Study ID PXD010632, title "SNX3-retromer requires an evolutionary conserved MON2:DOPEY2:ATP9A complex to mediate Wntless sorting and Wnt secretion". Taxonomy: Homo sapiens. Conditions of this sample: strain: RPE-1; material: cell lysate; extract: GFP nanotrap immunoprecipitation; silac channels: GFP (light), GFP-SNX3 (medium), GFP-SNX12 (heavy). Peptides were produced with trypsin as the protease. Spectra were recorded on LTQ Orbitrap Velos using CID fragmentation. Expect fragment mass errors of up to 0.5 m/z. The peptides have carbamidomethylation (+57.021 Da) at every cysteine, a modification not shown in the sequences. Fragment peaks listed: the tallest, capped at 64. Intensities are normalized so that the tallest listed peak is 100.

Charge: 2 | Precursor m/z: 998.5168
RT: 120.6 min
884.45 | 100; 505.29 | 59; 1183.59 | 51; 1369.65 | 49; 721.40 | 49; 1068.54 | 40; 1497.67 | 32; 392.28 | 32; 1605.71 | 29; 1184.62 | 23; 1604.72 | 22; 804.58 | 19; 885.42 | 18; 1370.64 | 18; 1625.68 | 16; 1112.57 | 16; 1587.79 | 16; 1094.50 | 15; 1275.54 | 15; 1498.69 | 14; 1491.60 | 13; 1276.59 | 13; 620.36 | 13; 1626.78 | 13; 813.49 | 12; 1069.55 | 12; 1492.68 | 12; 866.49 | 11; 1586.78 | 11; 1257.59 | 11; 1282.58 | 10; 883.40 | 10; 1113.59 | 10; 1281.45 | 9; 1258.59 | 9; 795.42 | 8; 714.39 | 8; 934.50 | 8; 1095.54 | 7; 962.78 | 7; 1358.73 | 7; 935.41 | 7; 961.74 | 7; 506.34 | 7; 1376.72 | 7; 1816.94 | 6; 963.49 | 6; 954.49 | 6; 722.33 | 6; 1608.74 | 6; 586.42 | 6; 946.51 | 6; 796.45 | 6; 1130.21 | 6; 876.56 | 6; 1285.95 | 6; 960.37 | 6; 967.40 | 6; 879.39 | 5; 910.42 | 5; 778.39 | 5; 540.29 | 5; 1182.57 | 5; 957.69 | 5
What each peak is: y3 at 392.28 | y4 at 505.29 | y5 at 620.36 | y6 at 721.40 | y7 at 884.45 | y9 at 1068.54 | y10 at 1183.59 | y11 at 1369.65 | y12 at 1497.67 | y13 at 1625.68 | b10 at 1112.57 | b11 at 1275.54 | b12 at 1376.72 | b13 at 1491.60 | b14 at 1604.72 | y7-H2O at 866.49 | y13-NH3 at 1608.74 | y13-H2O++ at 804.58 | b7-H2O at 795.42 | b8-H2O at 910.42 | b10-H2O at 1094.50 | b11-H2O at 1257.59 | b12-H2O at 1358.73 | b14-H2O at 1586.78 | b14-NH3 at 1587.79 | b7 or y13++ at 813.49 | y4 isotope at 506.34 | y6 isotope at 722.33 | y7 isotope at 885.42 | y9 isotope at 1069.55 | b10 isotope at 1113.59 | y10 isotope at 1184.62 | b11 isotope at 1276.59 | y11 isotope at 1370.64 | b13 isotope at 1492.68 | y12 isotope at 1498.69 | y13 isotope at 1626.78
First choice: GLTVQQWDALYTDLPNR(+6.02)
Conf.: 0.99
Also possible: -
PTMs: a heavy SILAC label on R17 | Mass error: +1.7 ppm | Cleavages seen: 10 of 16 | Source protein: Phosphoacetylglucosamine mutase (PGM3, O95394) | Organism: Homo sapiens